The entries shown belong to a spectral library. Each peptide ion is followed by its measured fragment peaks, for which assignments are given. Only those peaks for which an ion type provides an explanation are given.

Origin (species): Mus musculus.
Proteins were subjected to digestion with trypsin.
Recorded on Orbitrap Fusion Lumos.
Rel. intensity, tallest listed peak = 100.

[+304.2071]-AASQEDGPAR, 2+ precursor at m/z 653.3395
    1305.669 / 39 p
    963.467 / 5 b7
    930.425 / 5 y9
    906.446 / 12 b6
    859.388 / 2 y8
    791.420 / 4 b5
    772.356 / 1 y7
    662.378 / 4 b4
    644.367 / 1 b4-H2O
    634.383 / 1 a4
    534.319 / 3 b3
    515.256 / 6 y5
    498.230 / 2 y5-NH3
    447.288 / 6 b2
    400.229 / 100 y4
    383.203 / 9 y4-NH3
    382.219 / 2 y4-H2O
    376.251 / 8 b1
    348.256 / 3 a1
    343.208 / 3 y3
    326.182 / 5 y3-NH3
    305.214 / 4 intact tag
    229.129 / 1 y2-NH3
    226.118 / 2 internal-GPA
    175.118 / 13 y1
    169.097 / 2 internal-PA
    158.092 / 3 y1-NH3
    155.081 / 2 internal-GP
    112.087 / 1 imm R-NH3
Conf.: near certain

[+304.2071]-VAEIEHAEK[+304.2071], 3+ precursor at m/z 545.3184
    983.546 / 11 b6
    900.476 / 7 y5-NH3
    846.486 / 14 b5
    788.457 / 11 y4
    771.434 / 9 y4-NH3
    717.445 / 8 b4
    651.397 / 27 y3
    604.361 / 48 b3
    580.361 / 21 y2
    576.368 / 15 a3
    562.351 / 10 y2-H2O
    475.320 / 30 b2
    451.319 / 100 y1
    404.282 / 20 b1
    305.214 / 51 intact tag
    110.071 / 74 imm H
Conf.: near certain

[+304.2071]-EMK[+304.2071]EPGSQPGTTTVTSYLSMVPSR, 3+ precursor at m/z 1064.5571
    1953.019 / 6 b13
    1935.010 / 14 b13-H2O
    1750.924 / 5 b11
    1696.851 / 100 y16
    1678.843 / 7 y16-H2O
    1599.799 / 18 y15
    1542.779 / 9 y14
    1495.802 / 59 b8
    1477.793 / 13 b8-H2O
    1467.808 / 25 a8
    1441.729 / 20 y13
    1367.746 / 20 b7
    1349.732 / 8 b7-H2O
    1340.684 / 40 y12
    1322.668 / 7 y12-H2O
    1280.714 / 12 b6
    1239.637 / 20 y11
    1140.568 / 51 y10
    1126.640 / 58 b4
    1122.555 / 4 y10-H2O
    1098.648 / 5 a4
    1058.884 / 3 p-NH3+++
    1039.521 / 32 y9
    1021.514 / 6 y9-H2O
    997.598 / 11 b3
    952.491 / 18 y8
    825.444 / 4 b10++
    789.427 / 15 y7
    676.343 / 19 y6
    612.351 / 2 b5++
    589.312 / 6 y5
    565.297 / 12 b2
    499.303 / 7 b3++
    458.271 / 11 y4
    434.256 / 25 b1
    406.261 / 6 a1
    370.172 / 4 internal-PGSQ
    364.186 / 3 internal-SYL
    359.203 / 37 y3
    357.176 / 3 internal-PGTT
    342.177 / 16 y3-NH3
    305.214 / 16 intact tag
    256.129 / 6 internal-PGT
    245.124 / 4 y2-NH3
    242.113 / 4 internal-PGS
    238.118 / 5 internal-PGT-H2O
    224.102 / 3 internal-PGS-H2O
    203.102 / 2 internal-TT
    185.091 / 5 internal-PS
    175.118 / 16 y1
    158.092 / 2 y1-NH3
    157.097 / 3 internal-PS-CO
    155.081 / 6 internal-PG
    136.075 / 6 imm Y
Conf.: near certain

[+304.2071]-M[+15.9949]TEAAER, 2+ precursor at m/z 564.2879
    889.459 / 8 b6-CH4SO
    824.411 / 4 b5
    760.414 / 15 b5-CH4SO
    753.377 / 7 b4
    689.378 / 16 b4-CH4SO
    682.340 / 7 b3
    676.325 / 23 y6
    659.299 / 19 y6-NH3
    618.340 / 13 b3-CH4SO
    575.278 / 61 y5
    489.297 / 4 b2-CH4SO
    446.235 / 38 y4
    429.211 / 7 y4-NH3
    375.198 / 6 y3
    358.171 / 11 y3-NH3
    305.214 / 29 intact tag
    304.161 / 7 y2
    287.135 / 9 y2-NH3
    175.119 / 100 y1
    158.092 / 21 y1-NH3
    112.087 / 16 imm R-NH3
Conf.: near certain

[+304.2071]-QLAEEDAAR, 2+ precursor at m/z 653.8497
    1061.542 / 4 b7
    990.504 / 16 b6
    875.478 / 4 b5
    874.425 / 16 y8
    761.341 / 12 y7
    746.436 / 13 b4
    690.305 / 5 y6
    617.394 / 18 b3
    561.262 / 22 y5
    546.357 / 20 b2
    518.362 / 3 a2
    445.156 / 5 internal-AEED
    433.273 / 30 b1
    432.220 / 23 y4
    415.193 / 7 y4-NH3
    405.278 / 7 a1
    374.119 / 4 internal-EED
    356.109 / 7 internal-EED-H2O
    317.193 / 100 y3
    316.114 / 3 internal-EDA
    314.171 / 3 internal-LAE
    305.214 / 10 intact tag
    300.166 / 7 y3-NH3
    259.092 / 3 internal-EE
    258.108 / 4 internal-DAA
    246.156 / 10 y2
    245.077 / 3 internal-ED
    241.081 / 5 internal-EE-H2O
    229.129 / 10 y2-NH3
    201.087 / 6 internal-AE
    187.071 / 3 internal-DA
    185.128 / 3 internal-LA
    175.119 / 65 y1
    158.092 / 16 y1-NH3
    112.087 / 5 imm R-NH3
Conf.: near certain

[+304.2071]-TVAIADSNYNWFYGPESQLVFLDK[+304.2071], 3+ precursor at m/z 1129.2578
    1239.655 / 15 b9
    1076.586 / 16 b8
    1038.649 / 18 y6
    925.565 / 14 y5
    875.514 / 20 b6
    826.497 / 58 y4
    760.487 / 17 b5
    689.451 / 45 b4
    679.430 / 15 y3
    576.366 / 100 b3
    566.346 / 26 y2
    548.373 / 11 a3
    505.330 / 28 b2
    451.319 / 82 y1
    442.193 / 10 internal-PESQ
    406.261 / 21 b1
    329.181 / 9 internal-SQL
    305.214 / 33 intact tag
    284.124 / 35 internal-GPE
    159.091 / 28 imm W
    136.075 / 32 imm Y
    120.080 / 27 imm F
Conf.: near certain